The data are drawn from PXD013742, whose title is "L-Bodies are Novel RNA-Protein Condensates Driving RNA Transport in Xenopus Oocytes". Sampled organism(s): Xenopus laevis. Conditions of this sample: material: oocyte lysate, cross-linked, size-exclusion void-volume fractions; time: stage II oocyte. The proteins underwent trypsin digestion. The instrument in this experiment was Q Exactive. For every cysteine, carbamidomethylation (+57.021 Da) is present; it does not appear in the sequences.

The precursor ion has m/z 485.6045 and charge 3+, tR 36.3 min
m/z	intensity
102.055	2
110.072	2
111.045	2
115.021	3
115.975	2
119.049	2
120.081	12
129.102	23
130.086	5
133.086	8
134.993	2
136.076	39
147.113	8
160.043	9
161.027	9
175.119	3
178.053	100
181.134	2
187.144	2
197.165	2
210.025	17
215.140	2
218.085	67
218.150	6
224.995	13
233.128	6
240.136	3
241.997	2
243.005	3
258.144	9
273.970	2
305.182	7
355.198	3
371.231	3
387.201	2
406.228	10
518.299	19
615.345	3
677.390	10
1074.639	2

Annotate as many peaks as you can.
147.11 y1 +K, 218.15 y2 +A, 305.18 y3 +S, 406.23 y4 +T, 677.39 y7 +GTI, 258.14 b2 +KE, 518.30 b4 +FL, 615.35 b5 +P, 129.10 y1-H2O, 130.09 y1-NH3, 240.14 b2-H2O, 387.20 b3-H2O, 102.06 imm E, 120.08 imm F, 136.08 imm Y

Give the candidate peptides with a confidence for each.
KEFLPYGTITSAK
Confidence: 99%

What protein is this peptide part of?
Embryonic polyadenylate-binding protein A (epabp-a, Q98SP8), residues 312 to 324 (other genes whose proteins hold it: 2).

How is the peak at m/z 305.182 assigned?
The peak at m/z 305.182 belongs to y3, i.e. the last 3 residues (SAK), charge 1+.

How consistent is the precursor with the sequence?
A theoretical m/z of 485.6012 puts the error at +6.9 ppm.